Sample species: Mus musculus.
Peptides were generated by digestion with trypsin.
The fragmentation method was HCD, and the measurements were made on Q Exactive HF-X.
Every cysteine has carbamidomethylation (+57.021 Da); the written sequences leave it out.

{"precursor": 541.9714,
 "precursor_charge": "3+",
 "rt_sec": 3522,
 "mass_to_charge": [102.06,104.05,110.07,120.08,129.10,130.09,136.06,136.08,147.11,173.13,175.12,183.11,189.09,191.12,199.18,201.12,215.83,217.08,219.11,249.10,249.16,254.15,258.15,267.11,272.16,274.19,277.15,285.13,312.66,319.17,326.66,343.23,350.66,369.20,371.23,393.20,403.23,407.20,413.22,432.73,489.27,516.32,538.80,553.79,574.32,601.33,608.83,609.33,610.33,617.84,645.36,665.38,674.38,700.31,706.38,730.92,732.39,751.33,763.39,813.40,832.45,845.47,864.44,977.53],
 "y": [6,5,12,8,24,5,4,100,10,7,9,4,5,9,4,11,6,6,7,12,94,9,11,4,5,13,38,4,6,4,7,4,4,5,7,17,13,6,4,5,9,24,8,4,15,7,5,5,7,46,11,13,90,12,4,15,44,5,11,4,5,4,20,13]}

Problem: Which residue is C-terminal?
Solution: That is lysine (K).

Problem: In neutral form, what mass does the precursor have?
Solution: 1622.892 Da = 3 × (m/z − 1.00728).

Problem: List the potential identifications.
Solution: YLLSAVLTGHRHEK (99%)

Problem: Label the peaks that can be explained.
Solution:
m/z 147.11: y1
m/z 413.22: y3
m/z 706.38: y5
m/z 763.39: y6
m/z 864.44: y7
m/z 432.73: y7++
m/z 977.53: y8
m/z 489.27: y8++
m/z 538.80: y9++
m/z 574.32: y10++
m/z 617.84: y11++
m/z 674.38: y12++
m/z 730.92: y13++
m/z 277.15: b2
m/z 129.10: y1-H2O
m/z 130.09: y1-NH3
m/z 258.15: y2-H2O
m/z 608.83: y11-H2O++
m/z 609.33: y11-NH3++
m/z 665.38: y12-H2O++
m/z 249.16: a2
m/z 173.13: internal-LS-CO
m/z 183.11: internal-LS-H2O
m/z 201.12: internal-LS
m/z 249.10: internal-HE-H2O
m/z 254.15: internal-LSA-H2O
m/z 267.11: internal-HE
m/z 272.16: internal-LSA
m/z 371.23: internal-LSAV
m/z 102.06: E immonium
m/z 110.07: H immonium
m/z 136.08: Y immonium

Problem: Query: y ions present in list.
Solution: y1, y3, y5, y6, y7, y8, y9, y10, y11, y12 and y13.

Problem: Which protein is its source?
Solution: EMILIN-1 (Emilin1, Q99K41), residues 916 to 929.

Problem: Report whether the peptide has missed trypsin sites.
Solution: Missed cleavage count: 1; located after R11.

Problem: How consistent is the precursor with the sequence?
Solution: The error is +1.9 ppm relative to the theoretical m/z of 541.9704.